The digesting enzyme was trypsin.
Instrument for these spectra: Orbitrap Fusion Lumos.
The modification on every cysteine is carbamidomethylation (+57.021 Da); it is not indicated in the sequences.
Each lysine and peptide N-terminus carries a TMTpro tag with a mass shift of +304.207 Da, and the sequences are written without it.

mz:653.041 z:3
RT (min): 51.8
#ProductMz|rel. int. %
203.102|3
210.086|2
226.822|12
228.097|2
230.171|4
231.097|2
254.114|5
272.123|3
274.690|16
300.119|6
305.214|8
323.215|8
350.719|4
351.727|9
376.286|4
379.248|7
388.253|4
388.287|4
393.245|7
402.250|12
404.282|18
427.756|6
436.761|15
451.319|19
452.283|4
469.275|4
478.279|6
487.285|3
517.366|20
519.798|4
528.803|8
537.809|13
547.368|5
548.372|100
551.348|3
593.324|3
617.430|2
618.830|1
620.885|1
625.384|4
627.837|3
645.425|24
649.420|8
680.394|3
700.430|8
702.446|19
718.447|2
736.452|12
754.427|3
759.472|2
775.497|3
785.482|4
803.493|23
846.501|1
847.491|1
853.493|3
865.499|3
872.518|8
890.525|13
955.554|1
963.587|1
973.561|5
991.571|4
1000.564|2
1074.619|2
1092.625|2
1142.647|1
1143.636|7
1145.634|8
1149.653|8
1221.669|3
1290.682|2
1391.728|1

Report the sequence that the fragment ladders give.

Precursor m/z 653.041, charge 3+, neutral mass 1956.101 Da.

We read the y series from the C-terminus, starting from water plus a proton (19.018):
y1 451.319: +432.301 = K(+304.21)
y2 548.372: +97.053 = P
y3 649.420: +101.048 = T
y4 736.452: +87.032 = S
y5 865.499: +129.047 = E
End of the y ladder to MH+: 1091.61 = residues not identified by this step

b ions in order from the N-terminus, measured from a proton (1.007):
b1 404.282: +403.275 = V with the terminal +304.21
b2 517.366: +113.084 = L/I
b3 645.425: +128.059 = Q
b4 702.446: +57.021 = G
b5 803.493: +101.047 = T
b6 890.525: +87.032 = S
b7 991.571: +101.046 = T
b8 1092.625: +101.054 = T
b9 1221.669: +129.044 = E

The peptide in the match is VLQGTSTTESTPK, at 1956.102 Da by calculation. The masses do not tell L from I, so that choice is not read from the ladders.

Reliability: firm, 99%
Interpreted peaks:
TT internal: 203.102
TE internal: 231.097
y2++: 274.690
intact tag: 305.214
a1: 376.286
b1: 404.282
y1: 451.319
b2: 517.366
y2: 548.372
a3: 617.430
b3: 645.425
y3: 649.420
b4: 702.446
y4-H2O: 718.447
y4: 736.452
a5: 775.497
b5-H2O: 785.482
b5: 803.493
y5-H2O: 847.491
y5: 865.499
b6-H2O: 872.518
b6: 890.525
b7-H2O: 973.561
b7: 991.571
b8-H2O: 1074.619
b8: 1092.625
b9: 1221.669
b10-H2O: 1290.682
b11-H2O: 1391.728